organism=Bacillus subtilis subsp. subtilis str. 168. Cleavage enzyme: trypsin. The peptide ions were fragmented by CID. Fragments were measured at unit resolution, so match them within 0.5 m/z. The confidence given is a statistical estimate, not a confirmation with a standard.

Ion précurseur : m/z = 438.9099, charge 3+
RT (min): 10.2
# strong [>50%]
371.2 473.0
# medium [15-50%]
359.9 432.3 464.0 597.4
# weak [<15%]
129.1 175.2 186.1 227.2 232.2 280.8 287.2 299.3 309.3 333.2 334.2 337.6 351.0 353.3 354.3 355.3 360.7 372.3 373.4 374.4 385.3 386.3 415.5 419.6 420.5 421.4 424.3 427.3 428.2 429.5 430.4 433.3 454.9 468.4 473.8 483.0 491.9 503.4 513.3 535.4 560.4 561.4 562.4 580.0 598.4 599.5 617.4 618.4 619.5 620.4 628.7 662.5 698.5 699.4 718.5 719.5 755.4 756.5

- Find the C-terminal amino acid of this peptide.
  Arginine (R)

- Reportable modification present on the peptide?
  Negative.

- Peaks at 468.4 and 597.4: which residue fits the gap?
  Gap of 129.0 observed, consistent with residue mass 129.0 for glutamate (E).

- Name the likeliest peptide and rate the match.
  RVDPETGKVTGR
Match probability: 99%

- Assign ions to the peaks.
  m/z 473.0: y9(2+)
m/z 371.2: b3
m/z 359.9: y7(2+)
m/z 432.3: y4
m/z 597.4: b5
m/z 464.0: y9-H2O(2+)
m/z 372.3: b3 13C
m/z 333.2: y3
m/z 755.4: b7
m/z 718.5: y7
m/z 598.4: b5 13C
m/z 617.4: y6
m/z 309.3: y6(2+)
m/z 491.9: b9(2+)
m/z 424.3: y8(2+)
m/z 698.5: b6
m/z 280.8: y5(2+)
m/z 468.4: b4
m/z 560.4: y5
m/z 719.5: y7 13C
m/z 756.5: b7 13C
m/z 699.4: b6 13C

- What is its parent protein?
  DNA-directed RNA polymerase subunit beta (rpoB, P37870), residues 549 to 560.

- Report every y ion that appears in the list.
  y3, y4, y5, y6, y7, y8 and y9.

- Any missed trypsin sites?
  The sequence shows 2: after R1 and K8.